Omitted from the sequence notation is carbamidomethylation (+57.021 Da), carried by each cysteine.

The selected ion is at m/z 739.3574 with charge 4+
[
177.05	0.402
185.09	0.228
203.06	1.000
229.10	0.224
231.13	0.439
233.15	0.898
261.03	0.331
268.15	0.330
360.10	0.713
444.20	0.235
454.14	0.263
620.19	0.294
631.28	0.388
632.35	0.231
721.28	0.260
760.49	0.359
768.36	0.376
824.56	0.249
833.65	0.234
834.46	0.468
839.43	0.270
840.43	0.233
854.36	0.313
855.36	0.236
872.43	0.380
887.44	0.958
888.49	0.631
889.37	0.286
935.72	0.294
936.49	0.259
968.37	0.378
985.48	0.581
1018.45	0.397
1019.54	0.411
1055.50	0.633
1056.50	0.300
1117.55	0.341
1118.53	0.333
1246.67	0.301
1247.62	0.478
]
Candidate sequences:
1. FISDK(+8)DASIVGFFDDSFSEAHSEFLK(+8) [99%]
Mods: a heavy SILAC label on K5 and a heavy SILAC label on K26; Molecular formula: C123[13C]12H192N26[15N]4O44; Observed mass: 2953.400 Da; Order taken from the database: F1-I2, S3-D4, K5-S8, I9-F13, D14-F17, S22-F24, L25-K26
Fragment matches:
  233.15 a2
  261.03 b2
  268.15 y2
  631.28 y5
  760.49 y13²⁺
  768.36 y6
  824.56 b15-H2O²⁺
  833.65 b15²⁺ or y14²⁺
  839.43 y7
  854.36 b8-H2O
  872.43 b8
  968.37 y8
  985.48 b9 or y17²⁺
  1055.50 y9
  1056.50 y9 isotope
  1246.67 y22²⁺

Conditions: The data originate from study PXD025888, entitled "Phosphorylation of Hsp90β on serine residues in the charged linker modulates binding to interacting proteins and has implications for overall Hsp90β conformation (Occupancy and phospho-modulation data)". The biological source of the sample is Homo sapiens. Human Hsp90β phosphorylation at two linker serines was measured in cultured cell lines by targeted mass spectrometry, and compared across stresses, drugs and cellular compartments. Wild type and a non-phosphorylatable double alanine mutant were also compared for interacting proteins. What were the spectra measured on? Orbitrap Fusion. Fragments were measured at unit resolution, so match them within 0.5 m/z.